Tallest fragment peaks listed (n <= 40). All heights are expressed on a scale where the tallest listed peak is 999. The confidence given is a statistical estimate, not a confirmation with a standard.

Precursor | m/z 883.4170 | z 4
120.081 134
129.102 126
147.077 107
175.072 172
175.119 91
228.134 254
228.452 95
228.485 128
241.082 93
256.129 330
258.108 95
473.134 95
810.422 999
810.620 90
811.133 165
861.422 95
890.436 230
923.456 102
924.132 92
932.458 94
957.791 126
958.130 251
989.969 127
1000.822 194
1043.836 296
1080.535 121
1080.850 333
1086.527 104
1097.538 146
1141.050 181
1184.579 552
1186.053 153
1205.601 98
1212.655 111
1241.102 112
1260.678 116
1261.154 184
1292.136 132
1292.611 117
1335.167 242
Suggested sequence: SSVQEECVSTISSSKDEDPLAATREFIEMWR 99%
Modifications: none; Molecular formula: C149H236N40O55S2; Calculated monoisotopic mass: 3529.6341 Da; Precursor mass error: +1.4 ppm; Share of listed intensity explained: 69%; Bond coverage: 16 of 30; Protein match: tRNA methyltransferase 10 homolog C (TRMT10C, Q7L0Y3); Observed mass: 3529.639 Da; Order not shown by the fragments: S14-K15, E17-D18, P19-W30
Labelled peaks:
120.081: imm F
147.077: a2
175.072: b2
175.119: y1
228.134: VQ internal
256.129: b3-H2O
258.108: QE internal
810.422: y13^2
861.422: y22^3
890.436: y23^3
923.456: y24^3
932.458: y15^2
957.791: y25^3
958.130: y25^3 iso1
989.969: y16^2
1000.822: y26^3
1043.836: y27^3
1086.527: y28^3
1097.538: y18^2
1141.050: y19^2
1184.579: y20^2
1241.102: y21^2
1335.167: y23^2

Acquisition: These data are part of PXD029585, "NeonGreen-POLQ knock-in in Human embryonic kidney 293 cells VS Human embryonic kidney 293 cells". In terms of species, the sample is from Homo sapiens. Sample details: strain: HEK-293T; material: nuclear extract; extract: mNeonGreen-Trap immunoprecipitation. Cleaved with trypsin. Setup: Orbitrap Exploris 480, HCD.